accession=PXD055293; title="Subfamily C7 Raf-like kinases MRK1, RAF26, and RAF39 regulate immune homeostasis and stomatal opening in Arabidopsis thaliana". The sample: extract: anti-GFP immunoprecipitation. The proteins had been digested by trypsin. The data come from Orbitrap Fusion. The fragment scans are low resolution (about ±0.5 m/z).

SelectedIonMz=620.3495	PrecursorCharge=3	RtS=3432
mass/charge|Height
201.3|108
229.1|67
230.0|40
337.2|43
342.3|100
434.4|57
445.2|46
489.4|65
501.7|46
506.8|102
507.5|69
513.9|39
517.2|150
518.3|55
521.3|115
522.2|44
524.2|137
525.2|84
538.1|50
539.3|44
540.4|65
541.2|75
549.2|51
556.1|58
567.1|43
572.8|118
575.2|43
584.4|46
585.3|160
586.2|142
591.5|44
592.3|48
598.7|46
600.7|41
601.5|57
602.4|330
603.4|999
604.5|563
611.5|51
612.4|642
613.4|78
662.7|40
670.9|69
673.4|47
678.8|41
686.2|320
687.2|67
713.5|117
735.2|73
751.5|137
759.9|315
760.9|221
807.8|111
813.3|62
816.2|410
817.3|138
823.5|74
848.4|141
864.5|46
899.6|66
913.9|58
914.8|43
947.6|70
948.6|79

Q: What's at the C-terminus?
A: K = lysine.

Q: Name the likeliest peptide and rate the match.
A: DLIFPGGIVVNNVSSSIK, fairly high

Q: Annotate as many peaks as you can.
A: y5+ = 521.3, y8+ +NNV = 848.4, y9+ +V = 947.6, y10++ +V = 524.2, y14++ = 686.2, y15++ +F = 759.9, y16++ +I = 816.2, b2+ +DL = 229.1, b3+ +I = 342.3, b4+ +F = 489.4, b8+ = 813.3, b14++ = 713.5, y6-H2O+ = 602.4, a2+ = 201.3, y5+ M+1 = 522.2

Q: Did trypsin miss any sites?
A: No site was missed.

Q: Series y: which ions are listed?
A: y5, y8, y9, y10, y14, y15 and y16.

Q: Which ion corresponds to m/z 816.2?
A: m/z 816.2 is due to y16++, that is, the last 16 residues (IFPGGIVVNNVSSSIK), charge 2+.

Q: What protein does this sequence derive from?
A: MACPF domain-containing protein NSL1 (NSL1, Q9SGN6), residues 56 to 73; it is shared, with other genes numbering 1.